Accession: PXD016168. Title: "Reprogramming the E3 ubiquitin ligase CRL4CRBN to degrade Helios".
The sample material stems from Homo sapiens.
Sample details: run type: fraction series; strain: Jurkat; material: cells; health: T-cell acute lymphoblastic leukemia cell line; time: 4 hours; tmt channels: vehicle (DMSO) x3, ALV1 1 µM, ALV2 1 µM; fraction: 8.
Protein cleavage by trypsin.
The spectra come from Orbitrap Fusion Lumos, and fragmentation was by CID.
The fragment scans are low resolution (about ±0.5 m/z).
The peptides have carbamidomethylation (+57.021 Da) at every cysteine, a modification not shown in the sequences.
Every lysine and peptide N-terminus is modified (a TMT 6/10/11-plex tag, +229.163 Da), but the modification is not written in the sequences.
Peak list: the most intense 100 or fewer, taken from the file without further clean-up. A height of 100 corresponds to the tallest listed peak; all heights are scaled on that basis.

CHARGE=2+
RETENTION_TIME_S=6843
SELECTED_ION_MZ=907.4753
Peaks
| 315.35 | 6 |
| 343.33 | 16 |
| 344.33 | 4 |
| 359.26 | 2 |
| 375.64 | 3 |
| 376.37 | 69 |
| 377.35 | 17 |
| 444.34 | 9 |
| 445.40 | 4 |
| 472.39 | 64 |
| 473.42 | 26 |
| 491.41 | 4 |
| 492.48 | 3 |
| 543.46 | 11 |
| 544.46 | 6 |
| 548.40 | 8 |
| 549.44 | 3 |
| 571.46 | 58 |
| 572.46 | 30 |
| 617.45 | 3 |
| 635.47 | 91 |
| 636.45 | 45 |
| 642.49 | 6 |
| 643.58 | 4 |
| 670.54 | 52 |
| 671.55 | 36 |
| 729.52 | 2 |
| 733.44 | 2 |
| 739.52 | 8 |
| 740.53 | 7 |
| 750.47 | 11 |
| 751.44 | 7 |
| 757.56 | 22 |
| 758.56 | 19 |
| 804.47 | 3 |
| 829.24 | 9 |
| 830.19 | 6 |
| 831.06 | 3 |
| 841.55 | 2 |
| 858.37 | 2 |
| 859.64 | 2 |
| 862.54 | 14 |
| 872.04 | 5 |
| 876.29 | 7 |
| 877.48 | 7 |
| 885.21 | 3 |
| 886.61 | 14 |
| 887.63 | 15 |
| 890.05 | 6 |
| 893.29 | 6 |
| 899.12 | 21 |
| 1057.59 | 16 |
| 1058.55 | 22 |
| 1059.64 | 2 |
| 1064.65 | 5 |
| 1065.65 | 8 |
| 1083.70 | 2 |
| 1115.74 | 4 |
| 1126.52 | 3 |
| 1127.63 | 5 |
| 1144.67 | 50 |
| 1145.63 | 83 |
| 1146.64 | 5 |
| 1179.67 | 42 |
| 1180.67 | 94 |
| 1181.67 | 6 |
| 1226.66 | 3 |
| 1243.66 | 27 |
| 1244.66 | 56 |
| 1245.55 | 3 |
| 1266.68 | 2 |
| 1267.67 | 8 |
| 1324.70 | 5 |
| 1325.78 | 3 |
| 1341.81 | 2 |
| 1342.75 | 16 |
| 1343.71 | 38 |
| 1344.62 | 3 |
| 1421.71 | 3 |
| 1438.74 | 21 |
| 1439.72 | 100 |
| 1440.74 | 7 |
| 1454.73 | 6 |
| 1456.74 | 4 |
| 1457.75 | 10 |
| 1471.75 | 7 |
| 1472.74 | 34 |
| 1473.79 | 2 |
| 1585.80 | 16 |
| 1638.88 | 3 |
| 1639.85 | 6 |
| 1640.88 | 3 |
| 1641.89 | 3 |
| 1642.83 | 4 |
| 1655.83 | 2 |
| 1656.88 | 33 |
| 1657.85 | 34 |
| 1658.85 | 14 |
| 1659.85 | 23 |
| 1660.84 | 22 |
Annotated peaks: 315.35 [a1], 343.33 [b1], 359.26 [y1-NH3], 376.37 [y1], 377.35 [y1 isotope], 444.34 [a2], 472.39 [b2], 491.41 [y2], 543.46 [a3], 548.40 [y3], 549.44 [y3 isotope], 571.46 [b3], 617.45 [y4-H2O], 635.47 [y4], 636.45 [y4 isotope], 642.49 [a4], 670.54 [b4], 729.52 [a5], 733.44 [y5-NH3], 739.52 [b5-H2O], 750.47 [y5], 757.56 [b5], 886.61 [b6-H2O], 887.63 [b6-NH3], 1057.59 [y7], 1064.65 [b7], 1126.52 [y8-H2O], 1127.63 [y8-NH3], 1144.67 [y8], 1179.67 [b8], 1226.66 [y9-NH3], 1243.66 [y9], 1266.68 [b9], 1324.70 [y10-H2O], 1342.75 [y10], 1438.74 [b11], 1454.73 [y11-NH3], 1471.75 [y11]
Leading candidate: LEVVSFCDSGDK (firm, 99%)
Modified residues: only the fixed ones | Chemical formula: C73[13C]8H130N16[15N]2O26S | Calculated mass: 1812.9333 Da | Explained intensity: 45% | Bond coverage: 10 of 11 | Organism: Homo sapiens | Precursor neutral mass: 1812.936 Da | Order not shown by the fragments: F6-C7